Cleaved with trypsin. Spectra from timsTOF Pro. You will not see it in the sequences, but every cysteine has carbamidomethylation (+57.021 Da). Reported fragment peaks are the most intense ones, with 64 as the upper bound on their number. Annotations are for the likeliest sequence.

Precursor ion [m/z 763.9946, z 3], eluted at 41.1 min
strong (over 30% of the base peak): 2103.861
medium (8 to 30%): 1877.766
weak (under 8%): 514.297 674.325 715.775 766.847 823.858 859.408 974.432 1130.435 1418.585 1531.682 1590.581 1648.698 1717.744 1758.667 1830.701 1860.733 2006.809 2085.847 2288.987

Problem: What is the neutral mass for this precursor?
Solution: 2288.962 Da, where the mass equals 3 times (m/z − 1.00728).

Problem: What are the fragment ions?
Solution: 514.297: y5, 674.325: y6, 859.408: y8, 974.432: y9, 1418.585: y12, 1531.682: y13, 823.858: y14 2+, 1717.744: y15, 1877.766: y16, 2006.809: y17, 2103.861: y18, 1860.733: y16-NH3, 2085.847: y18-H2O, 1758.667: b15-H2O

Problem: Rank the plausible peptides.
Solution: SVPECADLCFHDGQCPAAQK [99%]

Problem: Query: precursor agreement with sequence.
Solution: From the calculated m/z, 763.9944, an error of +0.3 ppm follows.